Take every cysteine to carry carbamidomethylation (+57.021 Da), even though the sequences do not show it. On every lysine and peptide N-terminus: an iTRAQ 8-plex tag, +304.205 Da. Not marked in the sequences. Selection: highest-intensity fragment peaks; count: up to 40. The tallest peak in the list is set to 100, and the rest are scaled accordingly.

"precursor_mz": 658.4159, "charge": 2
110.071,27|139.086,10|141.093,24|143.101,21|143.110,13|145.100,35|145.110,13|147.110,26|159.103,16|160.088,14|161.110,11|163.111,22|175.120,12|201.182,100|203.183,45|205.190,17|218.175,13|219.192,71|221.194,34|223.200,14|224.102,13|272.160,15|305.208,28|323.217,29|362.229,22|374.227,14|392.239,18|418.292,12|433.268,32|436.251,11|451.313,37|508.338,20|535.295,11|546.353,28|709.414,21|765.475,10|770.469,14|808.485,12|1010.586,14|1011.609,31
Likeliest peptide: GAIYVGK
Match probability: 0.99
Alternative assignments: nothing close
Elemental formula: C47[13C]14H102N14[15N]2O15
Calculated monoisotopic mass: 1314.8121 Da
Precursor mass error: +3.9 ppm
Share of listed intensity explained: 20%
Bond coverage: 6 of 6
Observed mass: 1314.817 Da
Specificity: one end was not made by the enzyme
Order taken from the database: none
Fragment ions: b1 (362.229), b2 (433.268), y1 (451.313), y2 (508.338), b3 (546.353), b4 (709.414), y4 (770.469), b5 (808.485)

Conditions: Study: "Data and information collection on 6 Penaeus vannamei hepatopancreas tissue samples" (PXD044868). The sample was sourced from Penaeus vannamei. Conditions of this sample: material: hepatopancreas; treatment: white spot syndrome virus infection; time: 12 h post infection. The digest was prepared with trypsin. The mass spectrometer used for acquisition was Q Exactive HF.